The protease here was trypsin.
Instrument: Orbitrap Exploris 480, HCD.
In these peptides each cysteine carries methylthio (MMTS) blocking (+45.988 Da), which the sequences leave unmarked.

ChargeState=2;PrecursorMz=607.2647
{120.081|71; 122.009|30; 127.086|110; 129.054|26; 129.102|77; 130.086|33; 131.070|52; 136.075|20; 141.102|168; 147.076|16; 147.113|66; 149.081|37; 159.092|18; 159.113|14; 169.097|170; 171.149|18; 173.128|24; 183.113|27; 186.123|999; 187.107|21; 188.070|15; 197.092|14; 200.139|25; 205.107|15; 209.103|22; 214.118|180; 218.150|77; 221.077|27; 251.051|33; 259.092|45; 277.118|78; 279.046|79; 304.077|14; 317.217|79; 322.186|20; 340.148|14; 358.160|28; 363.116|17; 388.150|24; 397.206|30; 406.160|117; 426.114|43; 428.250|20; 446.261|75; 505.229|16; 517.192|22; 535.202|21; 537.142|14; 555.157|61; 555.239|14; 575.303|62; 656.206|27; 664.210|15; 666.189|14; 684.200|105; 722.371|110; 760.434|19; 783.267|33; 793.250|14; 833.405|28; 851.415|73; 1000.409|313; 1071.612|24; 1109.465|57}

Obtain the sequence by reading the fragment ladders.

The precursor at m/z 607.2647 with charge 2+ has a neutral mass of 1212.515 Da.

y series, read from the C-terminus, beginning at water plus a proton (19.018):
y1 147.113: +128.095 = K
y2 218.150: +71.037 = A
y3 317.217: +99.067 = V
y4 446.261: +129.044 = E
y5 575.303: +129.042 = E
y6 722.371: +147.068 = F
y7 851.415: +129.044 = E
y8 1000.409: +148.994 = C(+45.99)
From: last y ion; to: whole peptide (MH+); difference: 213.11 = a gap consistent with G + R, or N + V

Beginning at a proton (1.007), read the b ions from the N-terminus:
b2 214.118: +213.111 = a gap consistent with G + R, or N + V
b3 363.116: +148.998 = C(+45.99)

So far the sequence reads [213.111 Da]CEFEEVAK, with masses in place of the unread parts.

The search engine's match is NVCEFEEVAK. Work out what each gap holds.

Gap 213.111 -> NV (213.111)
The peptide's calculated mass is 1212.515 Da.

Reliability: very high, 99%
Peak labels: 120.081 -> F immonium | 129.102 -> y1-H2O | 130.086 -> y1-NH3 | 147.113 -> y1 | 186.123 -> a2 | 197.092 -> b2-NH3 | 200.139 -> y2-H2O | 214.118 -> b2 | 218.150 -> y2 | 251.051 -> int. CE-CO | 259.092 -> int. EE | 277.118 -> int. EF | 279.046 -> int. CE | 317.217 -> y3 | 340.148 -> int. EEV-H2O | 358.160 -> int. EEV | 363.116 -> b3 | 388.150 -> int. EFE-H2O | 406.160 -> int. EFE | 426.114 -> int. CEF | 428.250 -> y4-H2O | 446.261 -> y4 | 505.229 -> int. FEEV | 535.202 -> int. EFEE | 555.157 -> int. CEFE | 575.303 -> y5 | 722.371 -> y6 | 833.405 -> y7-H2O | 851.415 -> y7 | 1000.409 -> y8